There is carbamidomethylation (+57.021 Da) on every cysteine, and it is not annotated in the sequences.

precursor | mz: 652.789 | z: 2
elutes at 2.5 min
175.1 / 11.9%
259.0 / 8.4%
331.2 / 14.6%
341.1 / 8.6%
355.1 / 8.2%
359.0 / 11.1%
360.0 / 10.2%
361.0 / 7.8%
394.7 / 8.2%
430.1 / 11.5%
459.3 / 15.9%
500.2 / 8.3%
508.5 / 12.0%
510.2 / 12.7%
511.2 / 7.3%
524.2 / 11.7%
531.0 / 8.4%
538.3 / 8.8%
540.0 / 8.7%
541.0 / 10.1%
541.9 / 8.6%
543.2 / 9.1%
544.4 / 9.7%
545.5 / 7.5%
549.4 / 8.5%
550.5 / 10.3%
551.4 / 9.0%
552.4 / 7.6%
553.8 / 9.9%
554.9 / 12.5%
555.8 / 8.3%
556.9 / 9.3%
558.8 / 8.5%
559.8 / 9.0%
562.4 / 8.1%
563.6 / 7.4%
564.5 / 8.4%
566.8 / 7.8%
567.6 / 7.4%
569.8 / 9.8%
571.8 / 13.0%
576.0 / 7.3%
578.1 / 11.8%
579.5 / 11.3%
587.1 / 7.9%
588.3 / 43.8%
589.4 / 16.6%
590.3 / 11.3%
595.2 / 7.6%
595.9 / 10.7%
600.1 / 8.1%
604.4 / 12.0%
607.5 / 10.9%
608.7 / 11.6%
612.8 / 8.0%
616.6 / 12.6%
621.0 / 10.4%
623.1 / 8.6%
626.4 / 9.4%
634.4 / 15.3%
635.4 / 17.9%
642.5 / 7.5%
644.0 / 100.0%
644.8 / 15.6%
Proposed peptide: EEEEAEQERR
Reliability: 98%
Mods: none; Calculated mass: 1303.5640 Da; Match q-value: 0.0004; Protein match: Neurosecretory protein VGF (VGF, O15240); Observed mass: 1303.563 Da
Annotation: 175.1: y1, 331.2: y2, 588.3: y4, 259.0: b2, 644.0: precursor-18(2+), 589.4: y4 isotope

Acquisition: Sample: Homo sapiens. Conditions of this sample: material: cerebrospinal fluid; clinical group: preeclampsia. The protease used was trypsin. The experiment used Orbitrap Fusion Lumos as its mass spectrometer. Fragment masses are of low resolution, good to about 0.5 m/z.